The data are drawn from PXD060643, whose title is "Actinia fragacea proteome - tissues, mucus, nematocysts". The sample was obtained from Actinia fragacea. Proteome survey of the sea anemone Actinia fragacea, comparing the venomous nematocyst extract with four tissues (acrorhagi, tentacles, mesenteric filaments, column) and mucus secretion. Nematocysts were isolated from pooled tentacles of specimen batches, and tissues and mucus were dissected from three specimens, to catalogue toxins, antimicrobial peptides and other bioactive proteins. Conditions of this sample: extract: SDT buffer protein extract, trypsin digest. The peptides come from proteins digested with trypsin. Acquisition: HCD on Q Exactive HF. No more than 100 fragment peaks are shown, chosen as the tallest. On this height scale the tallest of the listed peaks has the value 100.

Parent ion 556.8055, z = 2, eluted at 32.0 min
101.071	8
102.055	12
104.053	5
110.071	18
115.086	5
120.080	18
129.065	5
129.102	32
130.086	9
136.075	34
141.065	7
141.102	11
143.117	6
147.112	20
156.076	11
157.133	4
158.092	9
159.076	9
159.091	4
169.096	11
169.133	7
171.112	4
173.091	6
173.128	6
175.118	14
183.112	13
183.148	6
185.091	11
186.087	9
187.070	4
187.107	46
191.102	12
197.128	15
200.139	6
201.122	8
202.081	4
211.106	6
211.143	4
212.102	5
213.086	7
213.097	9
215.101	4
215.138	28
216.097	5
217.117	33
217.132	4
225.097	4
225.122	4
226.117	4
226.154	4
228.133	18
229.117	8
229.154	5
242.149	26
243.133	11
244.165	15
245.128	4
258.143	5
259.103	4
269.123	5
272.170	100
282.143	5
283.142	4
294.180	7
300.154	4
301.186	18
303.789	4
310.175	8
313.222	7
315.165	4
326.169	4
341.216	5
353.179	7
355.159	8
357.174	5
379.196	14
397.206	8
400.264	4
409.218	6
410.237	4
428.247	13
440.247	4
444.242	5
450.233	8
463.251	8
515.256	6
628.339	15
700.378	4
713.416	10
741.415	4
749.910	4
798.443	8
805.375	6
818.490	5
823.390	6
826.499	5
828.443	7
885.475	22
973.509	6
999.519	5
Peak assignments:
- Imm-Q, 101.07
- y1-NH3+, 158.09
- y1+, 175.12
- a2+, 200.14
- b2-NH3+, 211.11
- b2+, 228.13
- internal SGL, 258.14
- internal NSG, 259.10
- y2+, 272.17
- b3+, 315.17
- b4-NH3+, 355.16
- internal LQD, 357.17
- y4+, 515.26
- y5+, 628.34
- y6+, 741.42
- y7+, 798.44
- y8+, 885.48
- y9+, 999.52
Best candidate: LNSGLLQDPR
Confidence: secure, 99%
PTMs: none | Molecular formula: C47H81N15O16 | Theoretical neutral mass: 1111.5986 Da | Precursor error: -1.9 ppm | Share of listed intensity explained: 24%